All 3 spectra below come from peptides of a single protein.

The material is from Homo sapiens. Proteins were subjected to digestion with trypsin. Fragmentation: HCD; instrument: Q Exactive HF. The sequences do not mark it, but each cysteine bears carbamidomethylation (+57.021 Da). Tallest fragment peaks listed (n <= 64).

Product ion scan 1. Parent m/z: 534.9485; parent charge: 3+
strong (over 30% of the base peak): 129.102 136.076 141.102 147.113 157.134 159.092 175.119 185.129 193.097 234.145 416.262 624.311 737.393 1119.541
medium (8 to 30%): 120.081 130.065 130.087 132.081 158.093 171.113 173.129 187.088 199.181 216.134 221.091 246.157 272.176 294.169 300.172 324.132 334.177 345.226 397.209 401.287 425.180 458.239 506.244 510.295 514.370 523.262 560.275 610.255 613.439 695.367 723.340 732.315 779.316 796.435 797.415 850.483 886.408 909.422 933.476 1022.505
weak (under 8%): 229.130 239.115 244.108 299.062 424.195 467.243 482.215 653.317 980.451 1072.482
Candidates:
  LALWGEHTGQLYSK [secure, 99%]
Marked peaks:
- a2, 157.134
- imm Y, 136.076
- imm W, 159.092
- b2, 185.129
- y2, 234.145
- y1-H2O, 129.102
- y1, 147.113
- y10, 1119.541
- y3, 397.209
- y6, 695.367
- y1-NH3, 130.087
- int(LW-CO), 272.176
- y8, 933.476
- y2-H2O, 216.134
- int(LW), 300.172
- y4, 510.295
- int(GEH), 324.132
- y10²⁺, 560.275
- y8-H2O²⁺, 458.239
- int(GEHT), 425.180
- y11²⁺, 653.317
- int(WG), 244.108
- int(HT), 239.115
- y8²⁺, 467.243
- int(HTGQ), 424.195

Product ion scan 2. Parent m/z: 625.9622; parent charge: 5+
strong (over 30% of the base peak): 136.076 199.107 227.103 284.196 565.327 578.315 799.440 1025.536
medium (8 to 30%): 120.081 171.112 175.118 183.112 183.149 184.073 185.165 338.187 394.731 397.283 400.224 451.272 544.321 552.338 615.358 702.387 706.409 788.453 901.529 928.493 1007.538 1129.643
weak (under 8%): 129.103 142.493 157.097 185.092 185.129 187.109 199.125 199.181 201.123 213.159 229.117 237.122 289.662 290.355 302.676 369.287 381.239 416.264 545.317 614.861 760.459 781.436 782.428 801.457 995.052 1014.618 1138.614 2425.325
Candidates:
  RVHANPLLIDVVTYLVALIPEPSAQQLR [secure, 99%]
Marked peaks:
- y9, 1025.536
- y7, 799.440
- imm Y, 136.076
- b5, 578.315
- int(PE), 227.103
- int(PE-CO), 199.107
- b10²⁺, 565.327
- int(LVA), 284.196
- y6, 702.387
- b8, 901.529
- y5, 615.358
- b7, 788.453
- b8²⁺, 451.272
- b2-NH3²⁺, 120.081
- b10, 1129.643
- b13-NH3²⁺, 706.409
- y4, 544.321
- b6²⁺, 338.187
- int(VT-H2O), 183.112
- y8, 928.493
- y7²⁺, 400.224
- b7²⁺, 394.731
- int(VA), 171.112
- y1, 175.118
- int(PLLID), 552.338
- int(LV-CO), 185.165
- int(LVAL), 397.283
- y9-H2O, 1007.538
- b11²⁺, 614.861
- y10, 1138.614
- y7-H2O, 781.436
- b5²⁺, 289.662
- b9, 1014.618
- int(LV), 213.159
- int(PS-CO), 157.097
- int(AL), 185.129
- int(PS), 185.092
- int(ID), 229.117
- int(VT), 201.123
- a7, 760.459
- y3, 416.264

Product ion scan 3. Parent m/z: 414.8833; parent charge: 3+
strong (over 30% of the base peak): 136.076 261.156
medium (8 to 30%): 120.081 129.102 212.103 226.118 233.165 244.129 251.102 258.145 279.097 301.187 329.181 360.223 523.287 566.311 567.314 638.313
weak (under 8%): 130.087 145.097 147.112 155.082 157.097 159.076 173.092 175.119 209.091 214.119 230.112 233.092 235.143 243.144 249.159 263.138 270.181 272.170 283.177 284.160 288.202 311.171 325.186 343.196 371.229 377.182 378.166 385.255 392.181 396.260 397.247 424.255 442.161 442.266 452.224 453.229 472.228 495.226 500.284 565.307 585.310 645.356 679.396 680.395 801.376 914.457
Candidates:
  ATGVLYDYVNK [secure, 99%]
Marked peaks:
- imm Y, 136.076
- y2, 261.156
- y1-H2O, 129.102
- a4, 301.187
- y3, 360.223
- b3-H2O, 212.103
- int(YD-CO), 251.102
- int(YD), 279.097
- y5, 638.313
- y4, 523.287
- b4, 329.181
- y2-NH3, 244.129
- int(TGV), 258.145
- y1, 147.112
- b2, 173.092
- a2, 145.097
- b3, 230.112
- y6, 801.376
- b5-H2O, 424.255
- b5, 442.266
- int(YV-CO), 235.143
- y1-NH3, 130.087
- y3-NH3, 343.196
- y2-H2O, 243.144
- int(LYD), 392.181
- int(DYV), 378.166
- b4-H2O, 311.171
- int(GV), 157.097
- int(YDY), 442.161
- int(GVL), 270.181
- int(VN), 214.119
- int(YV), 263.138
- y7, 914.457
- b2-H2O, 155.082
- int(TG), 159.076
- int(TGVL), 371.229
- int(YVN), 377.182

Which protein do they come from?
Apolipoprotein B-100 (APOB, P04114).